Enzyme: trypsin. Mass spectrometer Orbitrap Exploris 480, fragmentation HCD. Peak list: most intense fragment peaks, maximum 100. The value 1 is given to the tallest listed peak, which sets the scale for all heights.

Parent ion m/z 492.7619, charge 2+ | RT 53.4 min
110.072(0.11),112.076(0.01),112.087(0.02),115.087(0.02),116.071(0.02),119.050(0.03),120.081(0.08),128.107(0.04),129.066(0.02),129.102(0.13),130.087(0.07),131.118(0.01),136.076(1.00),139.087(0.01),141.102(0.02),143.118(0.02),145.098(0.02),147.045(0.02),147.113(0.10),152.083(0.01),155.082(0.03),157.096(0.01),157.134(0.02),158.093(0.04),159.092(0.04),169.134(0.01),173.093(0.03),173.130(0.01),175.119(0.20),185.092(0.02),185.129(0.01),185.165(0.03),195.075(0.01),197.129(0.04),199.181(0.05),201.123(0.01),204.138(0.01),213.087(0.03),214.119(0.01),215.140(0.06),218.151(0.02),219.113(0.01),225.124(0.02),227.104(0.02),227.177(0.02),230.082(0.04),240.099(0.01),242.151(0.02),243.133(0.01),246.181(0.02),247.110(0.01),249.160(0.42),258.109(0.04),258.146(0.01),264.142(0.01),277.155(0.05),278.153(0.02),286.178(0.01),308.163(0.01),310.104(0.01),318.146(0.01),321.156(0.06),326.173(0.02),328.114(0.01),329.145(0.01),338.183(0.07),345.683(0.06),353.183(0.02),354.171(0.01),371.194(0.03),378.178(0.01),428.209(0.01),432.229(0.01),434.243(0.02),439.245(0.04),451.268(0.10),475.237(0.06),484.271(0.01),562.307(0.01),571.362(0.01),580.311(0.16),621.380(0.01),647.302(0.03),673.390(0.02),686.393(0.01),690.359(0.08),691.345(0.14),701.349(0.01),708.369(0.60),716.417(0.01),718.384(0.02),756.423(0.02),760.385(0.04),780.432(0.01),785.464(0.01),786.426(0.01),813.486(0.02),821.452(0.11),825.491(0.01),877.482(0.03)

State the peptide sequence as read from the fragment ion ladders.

The neutral mass is 983.509 Da for the 2+ precursor at m/z 492.7619.

y ions, from the C-terminus, starting at water plus a proton (19.018):
y1 175.119: +156.101 = R
y2 338.183: +163.064 = Y
y3 451.268: +113.085 = L/I
y4 580.311: +129.043 = E
y5 708.369: +128.058 = Q
y6 821.452: +113.083 = L/I
Gap between the last y ion and the whole peptide (MH+): 163.06 = Y

The matching sequence is YIQELYR, which has a calculated mass of 983.508 Da. The ladders do not distinguish L from I.

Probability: 99%
What each peak is: 112.09 [R-NH3 immonium]; 136.08 [Y immonium]; 158.09 [y1-NH3]; 175.12 [y1]; 215.14 [EL-CO internal]; 225.12 [EL-H2O internal]; 240.10 [QE-H2O internal]; 242.15 [IQ internal]; 243.13 [EL internal]; 249.16 [a2]; 258.11 [QE internal]; 277.16 [b2]; 321.16 [y2-NH3]; 338.18 [y2]; 345.68 [y5-H2O^2]; 353.18 [IQE-H2O internal]; 371.19 [IQE internal]; 434.24 [y3-NH3]; 451.27 [y3]; 580.31 [y4]; 690.36 [y5-H2O]; 691.35 [y5-NH3]; 708.37 [y5]; 821.45 [y6]